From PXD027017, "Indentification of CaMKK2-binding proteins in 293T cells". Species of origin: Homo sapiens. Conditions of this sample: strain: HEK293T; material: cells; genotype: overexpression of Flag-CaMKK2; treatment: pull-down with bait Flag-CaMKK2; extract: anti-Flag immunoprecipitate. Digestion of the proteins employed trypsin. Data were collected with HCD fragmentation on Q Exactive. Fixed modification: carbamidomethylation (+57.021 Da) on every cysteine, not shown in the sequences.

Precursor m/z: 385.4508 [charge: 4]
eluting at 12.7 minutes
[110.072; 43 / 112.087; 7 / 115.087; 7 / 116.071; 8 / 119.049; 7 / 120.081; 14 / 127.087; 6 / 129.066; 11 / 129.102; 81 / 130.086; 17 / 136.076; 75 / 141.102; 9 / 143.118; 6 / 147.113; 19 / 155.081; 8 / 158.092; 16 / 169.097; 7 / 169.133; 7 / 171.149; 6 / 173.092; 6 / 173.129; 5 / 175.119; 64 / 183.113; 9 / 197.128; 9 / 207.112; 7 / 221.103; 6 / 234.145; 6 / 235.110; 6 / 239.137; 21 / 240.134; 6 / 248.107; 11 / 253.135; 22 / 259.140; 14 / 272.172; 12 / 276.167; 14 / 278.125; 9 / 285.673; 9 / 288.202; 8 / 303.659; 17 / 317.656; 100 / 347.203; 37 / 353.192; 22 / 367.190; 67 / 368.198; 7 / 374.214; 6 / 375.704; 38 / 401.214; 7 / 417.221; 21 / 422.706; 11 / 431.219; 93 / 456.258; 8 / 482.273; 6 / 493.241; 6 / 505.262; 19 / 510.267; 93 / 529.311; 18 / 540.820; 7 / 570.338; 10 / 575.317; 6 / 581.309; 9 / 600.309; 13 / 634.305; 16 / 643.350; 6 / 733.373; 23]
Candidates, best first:
- RNPHEVQPAYATR 99%
Mods: none
Formula: C66H103N23O20
Calculated mass: 1537.7750 Da
Precursor error: -0.6 ppm
Bonds covered: 9 of 12
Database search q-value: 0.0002
Precursor neutral mass: 1537.774 Da
Peaks accounted for:
[110.072; 43 H immonium / 112.087; 7 R-NH3 immonium / 115.087; 7 ? / 116.071; 8 ? / 119.049; 7 ? / 120.081; 14 ? / 127.087; 6 ? / 129.066; 11 ? / 129.102; 81 ? / 130.086; 17 ? / 136.076; 75 Y immonium / 141.102; 9 int. PA-CO / 143.118; 6 ? / 147.113; 19 ? / 155.081; 8 int. AT-H2O / 158.092; 16 y1-NH3 / 169.097; 7 int. PA / 169.133; 7 ? / 171.149; 6 ? / 173.092; 6 int. AT / 173.129; 5 ? / 175.119; 64 y1 / 183.113; 9 ? / 197.128; 9 ? / 207.112; 7 ? / 221.103; 6 ? / 234.145; 6 ? / 235.110; 6 ? / 239.137; 21 ? / 240.134; 6 ? / 248.107; 11 ? / 253.135; 22 b4++ / 259.140; 14 y2-NH3 / 272.172; 12 ? / 276.167; 14 y2 / 278.125; 9 ? / 285.673; 9 ? / 288.202; 8 ? / 303.659; 17 ? / 317.656; 100 b5++ / 347.203; 37 y3 / 353.192; 22 ? / 367.190; 67 b6++ / 368.198; 7 ? / 374.214; 6 ? / 375.704; 38 ? / 401.214; 7 ? / 417.221; 21 ? / 422.706; 11 b7-NH3++ / 431.219; 93 b7++ / 456.258; 8 ? / 482.273; 6 ? / 493.241; 6 y4-NH3 / 505.262; 19 b4 / 510.267; 93 y4 / 529.311; 18 ? / 540.820; 7 ? / 570.338; 10 ? / 575.317; 6 ? / 581.309; 9 y5 / 600.309; 13 ? / 634.305; 16 b5 / 643.350; 6 ? / 733.373; 23 b6]